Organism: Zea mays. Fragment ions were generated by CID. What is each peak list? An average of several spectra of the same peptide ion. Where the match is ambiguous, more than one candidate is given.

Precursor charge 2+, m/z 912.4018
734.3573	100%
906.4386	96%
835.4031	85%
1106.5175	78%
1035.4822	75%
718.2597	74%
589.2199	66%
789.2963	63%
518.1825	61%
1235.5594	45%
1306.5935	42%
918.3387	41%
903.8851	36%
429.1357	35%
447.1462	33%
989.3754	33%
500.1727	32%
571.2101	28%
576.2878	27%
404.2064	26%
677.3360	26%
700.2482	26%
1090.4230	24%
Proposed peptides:
  EMDAAAEAEATGTTAGAEK, 99%
Chemical formula: C72H118N20O33S | Intensity explained: 97% | Bonds covered: 11 of 18 | Order not shown by the fragments: E1-A4, T14-A15, G16-K19
Ion assignments:
y4 404.2064
b4-H2O 429.1357
b4 447.1462
b5-H2O 500.1727
b5 518.1825
b6-H2O 571.2101
y6 576.2878
b6 589.2199
y7 677.3360
b7-H2O 700.2482
b7 718.2597
y8 734.3573
b8 789.2963
y9 835.4031
y10 906.4386
b9 918.3387
b10 989.3754
y11 1035.4822
b11 1090.4230
y12 1106.5175
y13 1235.5594
y14 1306.5935